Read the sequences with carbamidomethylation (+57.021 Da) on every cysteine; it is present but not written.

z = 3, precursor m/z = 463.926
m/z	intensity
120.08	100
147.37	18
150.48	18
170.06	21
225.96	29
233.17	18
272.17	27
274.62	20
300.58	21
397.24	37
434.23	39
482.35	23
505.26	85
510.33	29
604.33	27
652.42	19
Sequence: LPSVLFEVADATK 90%
Modifications: none | Molecular formula: C64H104N14O20 | Share of listed intensity explained: 60% | Bonds covered: 5 of 12 | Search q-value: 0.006 | Precursor neutral mass: 1388.756 Da
Fragment matches:
120.08	100	Imm-F
147.37	18	?
150.48	18	?
170.06	21	?
225.96	29	?
233.17	18	?
272.17	27	?
274.62	20	?
300.58	21	?
397.24	37	b4+
434.23	39	y4+
482.35	23	?
505.26	85	y5+
510.33	29	b5+
604.33	27	y6+
652.42	19	?

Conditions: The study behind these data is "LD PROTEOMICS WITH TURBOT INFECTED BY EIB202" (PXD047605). The sample comes from Scophthalmus maximus. Enzyme used for proteolysis: trypsin. Fragmentation: HCD; instrument: Q Exactive HF.